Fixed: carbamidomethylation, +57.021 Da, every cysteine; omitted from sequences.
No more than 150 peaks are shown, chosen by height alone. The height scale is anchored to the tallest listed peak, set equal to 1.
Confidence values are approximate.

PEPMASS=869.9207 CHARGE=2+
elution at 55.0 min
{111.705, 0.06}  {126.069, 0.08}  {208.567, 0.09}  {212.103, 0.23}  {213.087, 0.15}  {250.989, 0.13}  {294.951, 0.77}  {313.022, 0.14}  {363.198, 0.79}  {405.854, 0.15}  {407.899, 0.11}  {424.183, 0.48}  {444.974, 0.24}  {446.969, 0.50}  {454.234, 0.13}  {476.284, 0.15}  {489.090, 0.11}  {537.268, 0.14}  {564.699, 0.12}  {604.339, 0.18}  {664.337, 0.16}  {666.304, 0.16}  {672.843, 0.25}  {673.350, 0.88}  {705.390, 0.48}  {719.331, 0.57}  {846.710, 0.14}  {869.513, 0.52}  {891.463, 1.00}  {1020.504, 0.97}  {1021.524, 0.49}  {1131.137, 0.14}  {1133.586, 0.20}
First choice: (pyro)-QAPDPNLEWTQISTR, 99%
Mods: cyclisation to pyroglutamate on the N-terminus
Calculated mass: 1737.8322 Da
Precursor mass error: -3.1 ppm
Backbone bonds with an ion: 8 of 14
Matched peaks:
y3: 363.198
y4: 476.284
y5: 604.339
y6: 705.390
y7: 891.463
y8: 1020.504
y9: 1133.586
y11++: 672.843
b7: 719.331
y11-NH3++: 664.337
internal PN: 212.103
internal PD: 213.087
internal PDPN: 424.183
internal PDPNLE: 666.304

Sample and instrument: The analysed material came from Homo sapiens. The proteins underwent trypsin digestion. Ions fragmented via HCD.